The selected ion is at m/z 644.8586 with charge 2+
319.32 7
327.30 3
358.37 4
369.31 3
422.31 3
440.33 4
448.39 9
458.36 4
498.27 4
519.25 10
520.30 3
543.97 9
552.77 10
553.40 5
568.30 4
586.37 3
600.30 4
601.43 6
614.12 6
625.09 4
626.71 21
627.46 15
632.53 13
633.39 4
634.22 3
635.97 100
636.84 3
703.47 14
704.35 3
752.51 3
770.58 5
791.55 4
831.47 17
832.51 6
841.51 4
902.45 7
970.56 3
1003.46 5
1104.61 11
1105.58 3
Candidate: IATTAQAIAETAK
Assignment confidence: 0.99
Could also be: none
PTMs: none
Precursor mass error: -0.6 ppm
Backbone bonds with an ion: 9 of 12
Measured neutral mass: 1287.703 Da
Identified fragments:
y3	319.32
y4	448.39
y5	519.25
y6	632.53
y7	703.47
y8	831.47
y9	902.45
y10	1003.46
y11	1104.61
y11++	552.77
b5	458.36
b6	586.37
b8	770.58
b9	841.51
b10	970.56
y11-H2O++	543.97
b4-H2O	369.31
b5-H2O	440.33
b6-H2O	568.30
b8-H2O	752.51
precursor-H2O++	635.97
y5 iso1	520.30
y6 iso1	633.39
y7 iso1	704.35
y8 iso1	832.51
y11 iso1	1105.58

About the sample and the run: Organisms in this study: Bathymodiolus thermophilus and Bathymodiolus azoricus. Conditions of this sample: material: gill tissue. Peptides were generated by digestion with trypsin. Fragment masses are of low resolution, good to about 0.5 m/z.